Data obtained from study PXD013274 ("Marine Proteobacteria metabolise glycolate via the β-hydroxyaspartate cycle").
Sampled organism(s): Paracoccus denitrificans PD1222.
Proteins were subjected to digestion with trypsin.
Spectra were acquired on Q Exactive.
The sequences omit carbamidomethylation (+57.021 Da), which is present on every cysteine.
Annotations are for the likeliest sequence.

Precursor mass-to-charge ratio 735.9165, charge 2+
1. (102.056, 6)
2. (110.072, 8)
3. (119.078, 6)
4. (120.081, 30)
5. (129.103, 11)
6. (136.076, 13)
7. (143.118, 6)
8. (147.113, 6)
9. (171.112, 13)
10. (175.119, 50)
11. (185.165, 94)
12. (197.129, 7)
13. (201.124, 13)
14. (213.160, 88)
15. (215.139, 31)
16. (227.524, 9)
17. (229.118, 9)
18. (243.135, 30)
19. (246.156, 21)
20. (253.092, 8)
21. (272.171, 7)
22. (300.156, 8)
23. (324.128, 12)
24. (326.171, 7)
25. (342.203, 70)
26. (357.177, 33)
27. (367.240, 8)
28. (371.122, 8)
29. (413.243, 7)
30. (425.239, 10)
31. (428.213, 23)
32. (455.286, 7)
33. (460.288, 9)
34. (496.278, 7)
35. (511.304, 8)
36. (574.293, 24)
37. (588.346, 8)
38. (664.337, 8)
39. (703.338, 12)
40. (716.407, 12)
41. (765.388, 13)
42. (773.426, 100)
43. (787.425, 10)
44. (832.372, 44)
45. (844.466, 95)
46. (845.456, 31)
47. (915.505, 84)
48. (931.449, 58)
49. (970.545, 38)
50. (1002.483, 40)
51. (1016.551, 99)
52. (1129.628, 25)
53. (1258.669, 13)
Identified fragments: 175.119 -> y1 +R; 246.156 -> y2 +A; 460.288 -> y4 +TL; 588.346 -> y5 +Q; 716.407 -> y6 +Q; 773.426 -> y7 +G; 844.466 -> y8 +A; 915.505 -> y9 +A; 1016.551 -> y10 +T; 1129.628 -> y11 +L; 1258.669 -> y12 +E; 213.160 -> b2 +VL; 342.203 -> b3 +E; 455.286 -> b4 +L; 185.165 -> a2; 197.129 -> LT-H2O internal; 215.139 -> LT internal; 243.135 -> LE internal; 102.056 -> immonium E
Ranking: {"VLELTAAGQQTLAR": "99%"}
PTMs: none; Calculated monoisotopic mass: 1469.8202 Da; Precursor mass error: -1.2 ppm; Matched intensity: 61%; Backbone bonds with an ion: 11 of 13; Protein's organism: Paracoccus denitrificans; Neutral mass: 1469.818 Da; Stretches of unproven order: V1-L2, T11-L12